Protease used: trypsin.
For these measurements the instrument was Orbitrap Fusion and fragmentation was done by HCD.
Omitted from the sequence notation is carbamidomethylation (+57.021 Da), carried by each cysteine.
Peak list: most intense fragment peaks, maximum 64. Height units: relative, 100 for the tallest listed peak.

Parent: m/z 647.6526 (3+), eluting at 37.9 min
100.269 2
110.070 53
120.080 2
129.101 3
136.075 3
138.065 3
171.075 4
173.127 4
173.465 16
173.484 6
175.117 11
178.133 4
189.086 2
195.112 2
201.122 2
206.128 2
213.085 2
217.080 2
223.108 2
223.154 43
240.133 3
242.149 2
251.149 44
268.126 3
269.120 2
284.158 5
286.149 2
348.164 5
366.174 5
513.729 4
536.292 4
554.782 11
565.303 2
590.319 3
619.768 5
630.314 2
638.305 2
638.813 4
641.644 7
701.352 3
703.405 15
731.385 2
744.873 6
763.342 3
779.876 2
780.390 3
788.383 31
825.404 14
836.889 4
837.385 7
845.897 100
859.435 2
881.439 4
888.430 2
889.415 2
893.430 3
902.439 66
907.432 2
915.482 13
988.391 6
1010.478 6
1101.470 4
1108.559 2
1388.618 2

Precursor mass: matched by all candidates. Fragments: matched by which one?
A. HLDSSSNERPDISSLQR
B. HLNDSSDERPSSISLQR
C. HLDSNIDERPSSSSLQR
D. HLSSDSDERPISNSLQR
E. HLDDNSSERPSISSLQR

HLDSSSNERPDISSLQR, candidate A.

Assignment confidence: 99%
Marked peaks:
175.117	y1 +R
590.319	y5
703.405	y6 +I
915.482	y8 +PD
536.292	y9²⁺ +R
701.352	y12²⁺ +SNE
744.873	y13²⁺ +S
788.383	y14²⁺ +S
845.897	y15²⁺ +D
902.439	y16²⁺ +L
251.149	b2 +HL
366.174	b3 +D
513.729	b9²⁺
619.768	b11²⁺ +PD
763.342	b14²⁺ +ISS
286.149	y2-NH3
779.876	y14-NH3²⁺
836.889	y15-H2O²⁺
837.385	y15-NH3²⁺
893.430	y16-H2O²⁺
348.164	b3-H2O
223.154	a2
641.644	precursor-H2O³⁺
173.127	int. IS-CO
201.122	int. IS
213.085	int. PD
242.149	int. LQ
110.070	H immonium